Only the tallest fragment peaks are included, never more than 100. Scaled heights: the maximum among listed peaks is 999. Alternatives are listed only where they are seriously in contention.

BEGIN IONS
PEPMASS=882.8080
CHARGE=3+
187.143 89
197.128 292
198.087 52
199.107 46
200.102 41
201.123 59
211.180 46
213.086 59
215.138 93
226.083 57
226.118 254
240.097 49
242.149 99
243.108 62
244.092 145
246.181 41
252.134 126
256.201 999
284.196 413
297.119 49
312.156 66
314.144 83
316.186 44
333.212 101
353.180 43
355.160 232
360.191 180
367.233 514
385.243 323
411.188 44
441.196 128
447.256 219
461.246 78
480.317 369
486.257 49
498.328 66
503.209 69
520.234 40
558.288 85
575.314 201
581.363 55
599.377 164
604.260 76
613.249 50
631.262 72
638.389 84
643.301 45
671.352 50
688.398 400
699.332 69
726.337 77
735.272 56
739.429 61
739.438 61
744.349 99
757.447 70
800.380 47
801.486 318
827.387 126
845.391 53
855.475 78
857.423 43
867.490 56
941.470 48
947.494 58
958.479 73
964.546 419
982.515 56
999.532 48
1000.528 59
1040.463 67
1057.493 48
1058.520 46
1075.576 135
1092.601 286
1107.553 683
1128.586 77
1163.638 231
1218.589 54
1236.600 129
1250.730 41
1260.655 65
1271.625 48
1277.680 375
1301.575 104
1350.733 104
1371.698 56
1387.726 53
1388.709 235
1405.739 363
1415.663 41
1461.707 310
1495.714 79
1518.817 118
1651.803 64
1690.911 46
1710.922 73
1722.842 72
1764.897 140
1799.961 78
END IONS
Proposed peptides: {"[+57.0215]-IITITGTQDQIQNAQYLLQNSVK": "70%", "something else": "30%"}
Precursor neutral mass: 2645.402 Da
Matched peaks: 187.14 int. IT-CO | 197.13 int. IT-H2O | 200.10 int. AQ | 215.14 int. IT | 242.15 int. QI | 243.11 int. QN | 244.09 int. QD | 246.18 y2 | 256.20 a2 | 284.20 b2 | 314.14 int. QNA | 316.19 y3-NH3 | 333.21 y3 | 367.23 b3-H2O | 385.24 b3 | 447.26 y4 | 480.32 b4-H2O | 498.33 b4 | 558.29 y5-NH3 | 575.31 y5 | 581.36 b5-H2O | 599.38 b5 | 638.39 b6-H2O | 688.40 y6 | 739.44 b7-H2O | 757.45 b7 | 801.49 y7 | 867.49 b8-H2O | 964.55 y8 | 982.52 b9-H2O | 1000.53 b9 | 1075.58 y9-NH3 | 1092.60 y9 | 1128.59 b10 | 1163.64 y10 | 1260.66 y11-NH3 | 1277.68 y11 | 1387.73 y12-H2O | 1388.71 y12-NH3 | 1405.74 y12 | 1518.82 y13

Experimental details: Taxon: Mus musculus. Proteins were digested with trypsin. Mass spectrometer: timsTOF. Fragment peaks have been charge-reduced to 1+ wherever their charge could be determined.